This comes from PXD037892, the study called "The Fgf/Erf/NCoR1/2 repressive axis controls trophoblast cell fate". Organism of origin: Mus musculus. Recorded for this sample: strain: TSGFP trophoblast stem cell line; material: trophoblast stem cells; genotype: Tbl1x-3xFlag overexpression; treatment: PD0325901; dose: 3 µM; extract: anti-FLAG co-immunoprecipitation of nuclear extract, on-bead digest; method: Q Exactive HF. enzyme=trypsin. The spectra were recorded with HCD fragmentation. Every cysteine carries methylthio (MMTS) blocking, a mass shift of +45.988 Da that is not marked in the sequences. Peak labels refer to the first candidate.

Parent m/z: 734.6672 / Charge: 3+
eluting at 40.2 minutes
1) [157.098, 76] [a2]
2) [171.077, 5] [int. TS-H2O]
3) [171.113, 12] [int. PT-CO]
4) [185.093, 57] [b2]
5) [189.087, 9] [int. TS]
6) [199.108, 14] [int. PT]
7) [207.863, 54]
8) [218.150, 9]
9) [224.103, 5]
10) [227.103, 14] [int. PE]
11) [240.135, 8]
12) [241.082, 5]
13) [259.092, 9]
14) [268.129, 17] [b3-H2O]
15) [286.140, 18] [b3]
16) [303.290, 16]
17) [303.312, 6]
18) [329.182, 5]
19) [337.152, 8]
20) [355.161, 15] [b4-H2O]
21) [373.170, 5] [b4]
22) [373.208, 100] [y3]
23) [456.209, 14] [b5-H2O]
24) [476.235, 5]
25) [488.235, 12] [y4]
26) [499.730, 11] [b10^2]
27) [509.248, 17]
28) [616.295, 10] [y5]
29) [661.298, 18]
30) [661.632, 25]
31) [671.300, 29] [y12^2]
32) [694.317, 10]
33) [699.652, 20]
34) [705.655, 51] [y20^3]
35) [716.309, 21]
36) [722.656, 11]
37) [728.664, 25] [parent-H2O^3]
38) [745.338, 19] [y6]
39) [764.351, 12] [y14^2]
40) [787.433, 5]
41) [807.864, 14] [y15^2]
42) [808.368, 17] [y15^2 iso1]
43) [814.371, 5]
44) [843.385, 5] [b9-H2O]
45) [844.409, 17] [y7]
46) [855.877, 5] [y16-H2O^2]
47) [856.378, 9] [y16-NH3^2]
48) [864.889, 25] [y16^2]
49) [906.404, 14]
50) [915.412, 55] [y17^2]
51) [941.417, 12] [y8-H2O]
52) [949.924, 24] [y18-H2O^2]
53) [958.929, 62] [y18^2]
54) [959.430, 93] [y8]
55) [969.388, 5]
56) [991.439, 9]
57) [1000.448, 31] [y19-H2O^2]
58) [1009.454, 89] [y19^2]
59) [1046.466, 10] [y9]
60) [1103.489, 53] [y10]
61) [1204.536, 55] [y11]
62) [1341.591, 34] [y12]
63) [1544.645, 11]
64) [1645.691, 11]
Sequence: SPTSTNSSVHTGSDVEQDPEK (0.99)
PTMs: none | Elemental formula: C88H140N26O40 | Monoisotopic mass: 2200.9720 Da | Bonds covered: 17 of 20 | From protein: Protein kinase C binding protein 1 (Zmynd8, Q80Y82) | Residues: 456-476 | Precursor neutral mass: 2200.980 Da | Order not fixed by the main ion series: S8-V9, P19-K21